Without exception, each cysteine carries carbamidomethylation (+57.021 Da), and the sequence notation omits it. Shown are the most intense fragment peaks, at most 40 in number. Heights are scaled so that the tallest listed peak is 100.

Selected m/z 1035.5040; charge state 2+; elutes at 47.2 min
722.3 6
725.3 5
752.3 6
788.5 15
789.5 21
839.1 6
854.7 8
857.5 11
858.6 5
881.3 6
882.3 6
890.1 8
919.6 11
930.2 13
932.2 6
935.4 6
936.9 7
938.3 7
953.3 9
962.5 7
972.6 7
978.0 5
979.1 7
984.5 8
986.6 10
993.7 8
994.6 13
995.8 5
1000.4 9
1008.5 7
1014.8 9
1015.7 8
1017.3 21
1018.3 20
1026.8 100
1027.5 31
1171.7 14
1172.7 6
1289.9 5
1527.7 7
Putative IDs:
#1 QYAEEYDAQDKELVQLK, 99%
Modified residues: none | Chemical formula: C91H140N22O33 | Backbone bonds with an ion: 6 of 16 | Observed mass: 2068.993 Da | Residues the ladder does not order: Q1-Y2, Y6-D7, A8-Q9, K11-K17
Identified fragments: y12++ = 725.3, y14++ = 854.7, y7 = 857.5, y7 13C = 858.6, b7-H2O = 881.3, b7-NH3 = 882.3, y15++ = 890.1, b8-NH3 = 953.3, y8 = 972.6, precursor-H2O++ = 1026.8, precursor-NH3++ = 1027.5, y10 = 1171.7, y10 13C = 1172.7

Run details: Digestion: trypsin. Fragmentation mode: CID. Expect fragment mass errors of up to 0.5 m/z.